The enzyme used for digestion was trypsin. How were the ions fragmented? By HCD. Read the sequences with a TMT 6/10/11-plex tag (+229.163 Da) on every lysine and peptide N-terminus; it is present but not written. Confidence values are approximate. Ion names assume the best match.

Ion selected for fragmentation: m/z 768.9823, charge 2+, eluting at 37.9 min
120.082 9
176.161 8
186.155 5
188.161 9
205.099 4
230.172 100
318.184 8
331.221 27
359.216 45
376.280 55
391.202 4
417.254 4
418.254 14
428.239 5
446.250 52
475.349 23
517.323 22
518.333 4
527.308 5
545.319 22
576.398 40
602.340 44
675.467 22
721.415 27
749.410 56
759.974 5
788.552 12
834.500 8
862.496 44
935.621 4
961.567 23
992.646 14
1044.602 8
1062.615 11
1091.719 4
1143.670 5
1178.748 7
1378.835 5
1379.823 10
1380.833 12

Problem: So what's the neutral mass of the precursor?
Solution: From (m/z − 1.00728) × 2 we get 1535.950 Da.

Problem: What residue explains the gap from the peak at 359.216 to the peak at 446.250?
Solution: Between the peaks lies a gap of 87.034, matching serine (S), for which the residue mass is 87.032.

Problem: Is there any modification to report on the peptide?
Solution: No, none.

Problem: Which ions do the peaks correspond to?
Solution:
m/z 376.280: y1+
m/z 475.349: y2+
m/z 576.398: y3+
m/z 675.467: y4+
m/z 788.552: y5+
m/z 935.621: y6+
m/z 992.646: y7+
m/z 1091.719: y8+
m/z 1178.748: y9+
m/z 359.216: b1+
m/z 446.250: b2+
m/z 545.319: b3+
m/z 602.340: b4+
m/z 749.410: b5+
m/z 862.496: b6+
m/z 961.567: b7+
m/z 1062.615: b8+
m/z 428.239: b2-H2O+
m/z 527.308: b3-H2O+
m/z 1044.602: b8-H2O+
m/z 1143.670: b9-H2O+
m/z 331.221: a1+
m/z 418.254: a2+
m/z 517.323: a3+
m/z 721.415: a5+
m/z 834.500: a6+
m/z 759.974: precursor-H2O++
m/z 205.099: int GF
m/z 318.184: int GFL
m/z 391.202: int SVGF
m/z 417.254: int VGFL
m/z 120.082: imm F
m/z 230.172: whole tag

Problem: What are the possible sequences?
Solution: ESVGFLVTVK
How sure: 0.99
Runners-up: nothing close

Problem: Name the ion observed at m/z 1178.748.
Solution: m/z 1178.748: y9+, the last 9 residues (SVGFLVTVK), charge 1+.